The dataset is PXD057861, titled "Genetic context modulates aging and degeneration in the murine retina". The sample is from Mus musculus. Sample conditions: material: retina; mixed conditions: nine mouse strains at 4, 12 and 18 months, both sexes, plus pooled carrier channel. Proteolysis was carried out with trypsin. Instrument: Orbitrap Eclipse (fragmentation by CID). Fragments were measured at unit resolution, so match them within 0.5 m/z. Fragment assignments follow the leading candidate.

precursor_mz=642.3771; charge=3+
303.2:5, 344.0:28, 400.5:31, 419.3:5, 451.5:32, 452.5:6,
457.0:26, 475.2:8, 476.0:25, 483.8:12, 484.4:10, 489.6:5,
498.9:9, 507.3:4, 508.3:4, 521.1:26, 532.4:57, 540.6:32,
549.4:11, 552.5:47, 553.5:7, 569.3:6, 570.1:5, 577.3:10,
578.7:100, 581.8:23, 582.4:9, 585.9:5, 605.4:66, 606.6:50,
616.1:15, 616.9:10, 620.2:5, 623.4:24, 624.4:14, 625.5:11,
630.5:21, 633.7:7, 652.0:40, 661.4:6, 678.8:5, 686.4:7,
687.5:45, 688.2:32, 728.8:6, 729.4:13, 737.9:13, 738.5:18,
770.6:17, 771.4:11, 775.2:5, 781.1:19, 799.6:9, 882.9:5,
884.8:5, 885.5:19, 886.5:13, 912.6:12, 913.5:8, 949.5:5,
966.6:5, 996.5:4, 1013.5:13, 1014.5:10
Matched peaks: 451.5 is y1 | 552.5 is y2 | 623.4 is y3 | 770.6 is y4 | 885.5 is y5 | 1013.5 is y6 | 507.3 is y6^2 | 549.4 is b2 | 686.4 is b3 | 344.0 is b3^2 | 799.6 is b4 | 400.5 is b4^2 | 912.6 is b5 | 457.0 is b5^2 | 521.1 is b6^2 | 578.7 is b7^2 | 652.0 is b8^2 | 687.5 is b9^2 | 737.9 is b10^2 | 452.5 is y1 13C | 553.5 is y2 13C | 771.4 is y4 13C | 886.5 is y5 13C | 913.5 is b5 13C | 1014.5 is y6 13C
Candidate: (tmtpro)-MLHLIQDFATK(tmtpro)
Confidence: 99%
Mods: a TMTpro tag on the N-terminus and a TMTpro tag on K11
Calculated mass: 1924.1101 Da
Share of listed intensity explained: 50%
Bond coverage: 9 of 10
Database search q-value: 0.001
Protein: Isoleucine--tRNA ligase, mitochondrial (Iars2, Q8BIJ6)
Neutral mass: 1924.109 Da
Peptide ends: one end was not made by the enzyme
Stretches of unproven order: M1-L2